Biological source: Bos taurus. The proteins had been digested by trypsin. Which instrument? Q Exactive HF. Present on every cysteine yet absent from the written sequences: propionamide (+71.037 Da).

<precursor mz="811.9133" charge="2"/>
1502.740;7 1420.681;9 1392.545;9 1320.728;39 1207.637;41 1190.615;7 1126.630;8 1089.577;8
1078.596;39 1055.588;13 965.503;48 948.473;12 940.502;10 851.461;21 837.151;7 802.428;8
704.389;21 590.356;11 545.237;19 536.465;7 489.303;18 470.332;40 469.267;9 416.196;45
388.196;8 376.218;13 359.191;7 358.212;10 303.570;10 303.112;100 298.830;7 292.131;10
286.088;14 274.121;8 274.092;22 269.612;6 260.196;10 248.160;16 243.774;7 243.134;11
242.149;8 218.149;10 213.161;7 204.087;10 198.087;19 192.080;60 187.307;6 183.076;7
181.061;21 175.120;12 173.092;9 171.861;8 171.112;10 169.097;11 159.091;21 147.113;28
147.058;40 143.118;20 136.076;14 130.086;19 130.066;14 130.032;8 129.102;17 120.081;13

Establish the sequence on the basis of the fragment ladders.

The precursor ion at m/z 811.9133 carries charge 2+, so its neutral mass is 1621.812 Da.

y ladder (C-terminus first), start = water + proton (19.018):
y1 147.113: +128.095 = K
y2 248.160: +101.047 = T
y3 376.218: +128.058 = Q
y4 489.303: +113.085 = L/I
y5 590.356: +101.053 = T
y6 704.389: +114.033 = N
y7 851.461: +147.072 = F
y8 965.503: +114.042 = N
y9 1078.596: +113.093 = L/I
y10 1207.637: +129.041 = E
Spacing between the final y ion and MH+: 415.18 = unidentified residues

b-ion ladder, read starting at the N-terminus, from a single proton (1.007):
b2 303.112: +302.105 = maybe C(+71.04) + Q; order not shown
b3 416.196: +113.084 = L/I
b4 545.237: +129.041 = E

Result: [302.105 Da]LELNFNTLQTK, incomplete where a mass is shown. Any L could be I.

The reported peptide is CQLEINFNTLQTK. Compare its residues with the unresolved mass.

C(pam)Q weighs 302.105, for the gap of 302.105.
The peptide's calculated mass is 1621.813 Da.

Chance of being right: 99%
Assignments:
120.081  imm(F)
129.102  y1-18
130.086  y1-17
147.058  a1
147.113  y1
242.149  int QL
243.134  int LE
248.160  y2
286.088  b2-17
303.112  b2
358.212  y3-18
359.191  y3-17
376.218  y3
388.196  a3
416.196  b3
489.303  y4
545.237  b4
590.356  y5
704.389  y6
851.461  y7
948.473  y8-17
965.503  y8
1078.596  y9
1190.615  y10-17
1207.637  y10